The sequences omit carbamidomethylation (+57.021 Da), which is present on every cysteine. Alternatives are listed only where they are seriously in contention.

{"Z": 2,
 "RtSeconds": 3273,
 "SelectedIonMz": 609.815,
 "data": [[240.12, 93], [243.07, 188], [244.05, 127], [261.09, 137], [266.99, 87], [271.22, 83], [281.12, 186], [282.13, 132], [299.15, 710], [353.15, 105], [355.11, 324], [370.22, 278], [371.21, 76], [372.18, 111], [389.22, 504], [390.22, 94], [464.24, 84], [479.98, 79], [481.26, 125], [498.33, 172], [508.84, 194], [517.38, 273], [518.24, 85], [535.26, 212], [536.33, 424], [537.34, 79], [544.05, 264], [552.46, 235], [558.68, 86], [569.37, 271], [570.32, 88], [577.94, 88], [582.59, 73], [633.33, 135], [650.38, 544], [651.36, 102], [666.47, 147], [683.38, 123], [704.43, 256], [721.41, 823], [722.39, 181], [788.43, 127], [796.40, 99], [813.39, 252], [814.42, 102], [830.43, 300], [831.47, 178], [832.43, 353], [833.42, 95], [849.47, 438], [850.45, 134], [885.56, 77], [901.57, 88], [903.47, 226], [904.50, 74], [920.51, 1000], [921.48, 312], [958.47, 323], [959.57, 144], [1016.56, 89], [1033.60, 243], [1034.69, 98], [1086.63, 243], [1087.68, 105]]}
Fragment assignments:
261.09	y2
389.22	y3
536.33	y4
650.38	y5
721.41	y6
849.47	y7
920.51	y8
1033.60	y9
517.38	y9²⁺
299.15	b3
370.22	b4
498.33	b5
569.37	b6
683.38	b7
830.43	b8
958.47	b9
479.98	b9²⁺
1086.63	b10
243.07	y2-H2O
633.33	y5-NH3
704.43	y6-NH3
832.43	y7-NH3
903.47	y8-NH3
1016.56	y9-NH3
281.12	b3-H2O
353.15	b4-NH3
481.26	b5-NH3
813.39	b8-NH3
271.22	a3
390.22	y3+i
537.34	y4+i
570.32	b6+i
651.36	y5+i
722.39	y6+i
814.42	b8-NH3+i
831.47	b8+i
833.42	y7-NH3+i
850.45	y7+i
904.50	y8-NH3+i
921.48	y8+i
959.57	b9+i
1034.69	y9+i
1087.68	b10+i
Proposed peptide: NALAQANFKQN
Probability correct: 99%
Modified residues: none
Calculated mass: 1217.6153 Da
Intensity explained: 79%
Residues the ladder does not order: N1-A2

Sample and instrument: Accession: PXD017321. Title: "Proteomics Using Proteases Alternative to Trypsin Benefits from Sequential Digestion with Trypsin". The sample material stems from Schizosaccharomyces pombe OY26. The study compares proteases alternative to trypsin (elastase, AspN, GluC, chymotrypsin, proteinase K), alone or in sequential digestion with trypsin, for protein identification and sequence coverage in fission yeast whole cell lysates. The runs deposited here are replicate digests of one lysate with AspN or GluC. Recorded for this sample: strain: oy26; material: whole cell lysate; extract: in-gel digest with GluC. Digestion of the proteins employed Glu-C. The instrument was LTQ Orbitrap Elite, and the fragmentation method was CID. Fragment tolerance: 0.5 m/z.